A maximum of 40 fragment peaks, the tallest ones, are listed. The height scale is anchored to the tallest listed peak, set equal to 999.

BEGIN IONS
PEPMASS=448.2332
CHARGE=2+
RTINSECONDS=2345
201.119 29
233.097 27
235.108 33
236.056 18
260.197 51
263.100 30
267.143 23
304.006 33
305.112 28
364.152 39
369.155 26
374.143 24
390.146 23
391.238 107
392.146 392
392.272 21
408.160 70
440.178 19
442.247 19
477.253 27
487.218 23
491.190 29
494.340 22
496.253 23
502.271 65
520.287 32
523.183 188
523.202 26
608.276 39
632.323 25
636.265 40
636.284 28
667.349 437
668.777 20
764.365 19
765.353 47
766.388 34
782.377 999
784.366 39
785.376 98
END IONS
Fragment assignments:
y2	260.197
y3	391.238
y5	667.349
y6	782.377
b5	636.265
y4-H2O	502.271
y6-H2O	764.365
y6-NH3	765.353
b4-H2O	487.218
a5	608.276
FEM-H2O internal	390.146
DFE internal	392.146
FEM internal	408.160
DFEM internal	523.183
Top candidate: IDFEMLK [firm]
Theoretical neutral mass: 894.4521 Da | Mass error: -0.3 ppm | Backbone bonds with an ion: 4 of 6 | Protein match: ATP-dependent transporter SufC (sufC, A0A0H3C8K7) | Location: 133-139 | Protein's organism: Caulobacter vibrioides | Order taken from the database: F3-E4, L6-K7

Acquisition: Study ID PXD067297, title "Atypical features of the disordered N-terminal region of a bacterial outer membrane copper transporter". Sampled organism(s): Caulobacter vibrioides NA1000. Sample conditions: strain: NA1000; medium: PYE. Protein cleavage by trypsin. Acquisition was done on timsTOF Pro.